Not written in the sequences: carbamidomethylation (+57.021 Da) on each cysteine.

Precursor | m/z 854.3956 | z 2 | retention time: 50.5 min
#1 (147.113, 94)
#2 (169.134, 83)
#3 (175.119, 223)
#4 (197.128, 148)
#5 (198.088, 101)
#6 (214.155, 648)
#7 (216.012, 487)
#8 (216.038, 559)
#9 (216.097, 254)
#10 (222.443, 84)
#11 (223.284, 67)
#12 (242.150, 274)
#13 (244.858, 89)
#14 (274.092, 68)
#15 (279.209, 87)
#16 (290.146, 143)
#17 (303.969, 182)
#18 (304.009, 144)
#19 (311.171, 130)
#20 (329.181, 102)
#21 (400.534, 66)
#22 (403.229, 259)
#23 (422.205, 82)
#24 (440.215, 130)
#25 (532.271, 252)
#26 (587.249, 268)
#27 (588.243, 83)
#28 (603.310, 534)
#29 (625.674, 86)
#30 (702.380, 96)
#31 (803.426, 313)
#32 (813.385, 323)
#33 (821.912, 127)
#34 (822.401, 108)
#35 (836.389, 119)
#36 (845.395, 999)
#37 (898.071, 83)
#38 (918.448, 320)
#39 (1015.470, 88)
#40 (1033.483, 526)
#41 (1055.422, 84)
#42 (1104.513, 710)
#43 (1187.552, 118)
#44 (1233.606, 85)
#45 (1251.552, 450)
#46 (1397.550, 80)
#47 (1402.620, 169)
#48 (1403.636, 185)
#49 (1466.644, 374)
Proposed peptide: QISQM[+15.9949]ADDTVAELDR
Probability: 99%
Mods: oxidation on M5; Formula: C68H114N20O29S; Precursor mass error: -0.9 ppm; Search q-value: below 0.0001; Source protein: Ribosome-recycling factor, mitochondrial (MRRF, Q0VCQ4); Location: 237-251; Order taken from the database: Q1-I2
Explained peaks: {"175.119": "y1", "198.088": "SQ-H2O internal", "214.155": "a2", "216.097": "SQ internal", "242.150": "b2", "290.146": "y2", "311.171": "b3-H2O", "329.181": "b3", "403.229": "y3", "440.215": "b4-NH3", "532.271": "y4", "587.249": "b5-NH3", "603.310": "y5", "702.380": "y6", "803.426": "y7", "822.401": "p-CH4SO 2+", "845.395": "p-H2O 2+", "918.448": "y8", "1015.470": "y9-H2O", "1033.483": "y9", "1104.513": "y10", "1187.552": "y11-CH4SO", "1251.552": "y11", "1466.644": "y13"}

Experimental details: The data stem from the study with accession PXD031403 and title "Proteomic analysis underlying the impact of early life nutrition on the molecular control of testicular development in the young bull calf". Organism(s): Bos taurus. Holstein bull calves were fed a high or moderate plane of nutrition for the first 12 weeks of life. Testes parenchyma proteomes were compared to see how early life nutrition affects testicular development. The sample: material: testes parenchyma. The protease here was trypsin. Fragmentation was carried out by HCD, with Q Exactive as the instrument.